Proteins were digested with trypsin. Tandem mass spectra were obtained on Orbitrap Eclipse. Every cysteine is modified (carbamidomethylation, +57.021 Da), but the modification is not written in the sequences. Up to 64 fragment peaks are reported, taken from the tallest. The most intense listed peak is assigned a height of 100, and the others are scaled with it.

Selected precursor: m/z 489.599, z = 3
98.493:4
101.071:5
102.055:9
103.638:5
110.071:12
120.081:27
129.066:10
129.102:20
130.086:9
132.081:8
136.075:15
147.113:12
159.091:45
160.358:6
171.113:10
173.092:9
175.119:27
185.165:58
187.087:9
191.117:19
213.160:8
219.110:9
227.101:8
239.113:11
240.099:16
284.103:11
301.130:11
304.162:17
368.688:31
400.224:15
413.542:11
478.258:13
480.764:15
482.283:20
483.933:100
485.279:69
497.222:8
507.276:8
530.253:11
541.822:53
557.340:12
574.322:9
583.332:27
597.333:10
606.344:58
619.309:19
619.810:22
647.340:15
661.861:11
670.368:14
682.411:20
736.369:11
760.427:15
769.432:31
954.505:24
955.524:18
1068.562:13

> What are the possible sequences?
VIWNGQSVTHAVR
How sure: firm

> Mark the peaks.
[(101.071, "immonium Q"), (110.071, "immonium H"), (159.091, "immonium W"), (175.119, "y1"), (185.165, "a2"), (213.160, "b2"), (482.283, "y4"), (583.332, "y5"), (619.309, "y11-NH3++"), (619.810, "y11-NH3++ isotope"), (769.432, "y7"), (954.505, "y9"), (1068.562, "y10")]

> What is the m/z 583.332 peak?
Assignment for m/z 583.332: y5, i.e. the last 5 residues (THAVR), charge 1+.